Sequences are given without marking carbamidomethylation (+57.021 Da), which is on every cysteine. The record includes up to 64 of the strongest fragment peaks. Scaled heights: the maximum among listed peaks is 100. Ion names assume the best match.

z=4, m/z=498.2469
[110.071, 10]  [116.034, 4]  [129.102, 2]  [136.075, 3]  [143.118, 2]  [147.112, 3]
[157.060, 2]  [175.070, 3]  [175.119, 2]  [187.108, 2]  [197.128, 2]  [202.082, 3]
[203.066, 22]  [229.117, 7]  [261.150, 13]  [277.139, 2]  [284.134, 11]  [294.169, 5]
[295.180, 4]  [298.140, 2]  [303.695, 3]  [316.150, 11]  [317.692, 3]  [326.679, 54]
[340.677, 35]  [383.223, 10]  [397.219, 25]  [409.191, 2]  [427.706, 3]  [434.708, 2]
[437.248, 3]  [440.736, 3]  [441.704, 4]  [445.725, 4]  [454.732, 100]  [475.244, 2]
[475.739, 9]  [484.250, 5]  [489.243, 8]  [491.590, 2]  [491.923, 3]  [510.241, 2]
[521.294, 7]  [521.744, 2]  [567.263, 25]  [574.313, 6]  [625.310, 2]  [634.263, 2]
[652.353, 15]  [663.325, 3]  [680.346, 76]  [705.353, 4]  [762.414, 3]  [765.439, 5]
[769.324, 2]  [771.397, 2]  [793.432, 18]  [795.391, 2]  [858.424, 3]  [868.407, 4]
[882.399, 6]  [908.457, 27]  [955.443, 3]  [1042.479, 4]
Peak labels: y1 175.119 | y3 437.248 | y4 574.313 | y5 705.353 | y6 868.407 | y6++ 434.708 | y7 955.443 | y8 1042.479 | y8++ 521.744 | b2 294.169 | b4 521.294 | b4++ 261.150 | b5++ 317.692 | b2-NH3 277.139 | imm(H) 110.071 | imm(Y) 136.075
Candidates:
1. RHLNLAENSSYMHVYR - 90%
Modifications: none
Mass error: -2.7 ppm
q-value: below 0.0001
Organism: Mus musculus
Residues whose order the peaks leave open: R1-H2, L3-N4, A6-N8, V14-Y15

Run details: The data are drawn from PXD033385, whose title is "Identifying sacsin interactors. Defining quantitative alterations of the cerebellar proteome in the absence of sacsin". Species in the dataset: Homo sapiens and Mus musculus. Recorded for this sample: strain: C57BL/6; material: cerebellum; genotype: wild type; extract: whole tissue lysate (8 M urea); method: Orbitrap Exploris 480. Proteolytic enzyme: trypsin. Fragmentation type: HCD.